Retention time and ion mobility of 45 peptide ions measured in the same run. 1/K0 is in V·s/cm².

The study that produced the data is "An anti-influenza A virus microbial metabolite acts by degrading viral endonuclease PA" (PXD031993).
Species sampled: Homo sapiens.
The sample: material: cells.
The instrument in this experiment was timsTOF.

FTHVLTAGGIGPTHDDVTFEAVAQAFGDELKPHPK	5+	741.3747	75.8	0.982
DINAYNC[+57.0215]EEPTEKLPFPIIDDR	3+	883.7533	71.8	0.968
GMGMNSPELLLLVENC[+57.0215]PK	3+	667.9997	80.4	0.940
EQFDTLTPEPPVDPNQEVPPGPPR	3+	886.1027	59.7	0.965
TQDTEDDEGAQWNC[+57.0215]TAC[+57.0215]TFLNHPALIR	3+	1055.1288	66.8	1.044
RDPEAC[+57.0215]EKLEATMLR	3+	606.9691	32.0	0.901
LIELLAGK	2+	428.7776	49.6	0.778
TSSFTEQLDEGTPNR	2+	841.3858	32.2	1.046
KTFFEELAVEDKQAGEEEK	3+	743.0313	47.0	0.990
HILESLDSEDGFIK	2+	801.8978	51.5	1.083
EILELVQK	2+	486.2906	40.8	0.830
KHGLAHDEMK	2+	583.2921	6.4	0.907
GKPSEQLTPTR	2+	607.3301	8.9	0.910
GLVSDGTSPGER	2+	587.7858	15.4	0.901
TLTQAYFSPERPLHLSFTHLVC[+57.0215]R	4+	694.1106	61.7	0.954
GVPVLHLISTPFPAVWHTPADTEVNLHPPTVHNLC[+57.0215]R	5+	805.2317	77.3	1.029
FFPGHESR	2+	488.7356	12.7	0.864
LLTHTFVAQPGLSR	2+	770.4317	38.5	1.077
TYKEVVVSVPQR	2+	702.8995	27.3	0.990
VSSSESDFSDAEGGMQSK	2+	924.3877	23.6	1.097
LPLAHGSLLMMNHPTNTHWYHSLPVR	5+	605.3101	52.3	0.917
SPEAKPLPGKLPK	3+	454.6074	15.3	0.795
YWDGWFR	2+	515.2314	63.7	0.850
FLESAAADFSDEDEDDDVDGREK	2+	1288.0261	43.0	1.290
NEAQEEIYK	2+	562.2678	14.7	0.882
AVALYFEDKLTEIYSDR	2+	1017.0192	72.3	1.215
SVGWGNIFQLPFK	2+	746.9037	86.7	1.019
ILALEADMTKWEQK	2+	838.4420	59.4	1.162
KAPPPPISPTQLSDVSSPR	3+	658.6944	40.4	0.889
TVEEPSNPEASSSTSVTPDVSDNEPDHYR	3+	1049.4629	32.0	1.046
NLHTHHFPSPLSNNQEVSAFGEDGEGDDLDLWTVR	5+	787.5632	66.1	1.013
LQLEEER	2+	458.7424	18.0	0.821
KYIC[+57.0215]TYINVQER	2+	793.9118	33.5	1.068
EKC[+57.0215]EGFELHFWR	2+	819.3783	51.6	1.054
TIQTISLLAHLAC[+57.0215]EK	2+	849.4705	68.7	1.169
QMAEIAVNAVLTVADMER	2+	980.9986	86.0	1.177
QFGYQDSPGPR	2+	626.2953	22.7	0.942
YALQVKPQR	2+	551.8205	17.5	0.922
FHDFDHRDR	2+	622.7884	7.4	0.938
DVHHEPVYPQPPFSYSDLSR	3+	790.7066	52.5	0.943
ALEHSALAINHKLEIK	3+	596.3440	29.2	0.901
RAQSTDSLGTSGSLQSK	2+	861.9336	12.0	1.095
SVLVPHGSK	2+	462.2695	10.2	0.833
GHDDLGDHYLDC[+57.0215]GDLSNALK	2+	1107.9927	47.3	1.258
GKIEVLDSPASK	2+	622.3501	21.3	0.952